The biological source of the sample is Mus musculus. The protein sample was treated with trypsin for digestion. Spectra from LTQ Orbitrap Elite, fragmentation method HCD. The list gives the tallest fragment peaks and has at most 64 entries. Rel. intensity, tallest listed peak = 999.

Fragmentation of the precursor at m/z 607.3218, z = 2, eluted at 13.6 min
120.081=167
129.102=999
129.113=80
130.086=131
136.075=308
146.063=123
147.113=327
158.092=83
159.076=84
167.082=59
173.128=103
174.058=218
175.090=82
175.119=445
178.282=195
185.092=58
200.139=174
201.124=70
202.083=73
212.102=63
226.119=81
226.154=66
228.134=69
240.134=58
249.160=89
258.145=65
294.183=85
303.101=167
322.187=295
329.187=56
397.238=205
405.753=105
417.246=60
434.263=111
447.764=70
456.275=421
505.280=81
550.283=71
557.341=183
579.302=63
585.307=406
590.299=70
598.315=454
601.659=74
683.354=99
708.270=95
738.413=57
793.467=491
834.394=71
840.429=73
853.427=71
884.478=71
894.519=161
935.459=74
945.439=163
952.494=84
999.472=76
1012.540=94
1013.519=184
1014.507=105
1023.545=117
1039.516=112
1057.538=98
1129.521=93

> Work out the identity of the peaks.
793.467 [y7-17], 598.315 [precursor-18^2], 175.119 [y1], 456.275 [y8^2], 174.058 [b1], 397.238 [y7-17^2], 557.341 [y5], 303.101 [b2], 894.519 [y8-17], 146.063 [a1], 1023.545 [y9-17], 1039.516 [b9], 405.753 [y7^2], 952.494 [b8], 158.092 [y1-17], 129.113 [imm. R], 935.459 [b8-17], 853.427 [b7], 447.764 [y8-17^2]

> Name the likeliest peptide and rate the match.
[Acetyl]-METPRPVVSR (almost certain, 99%)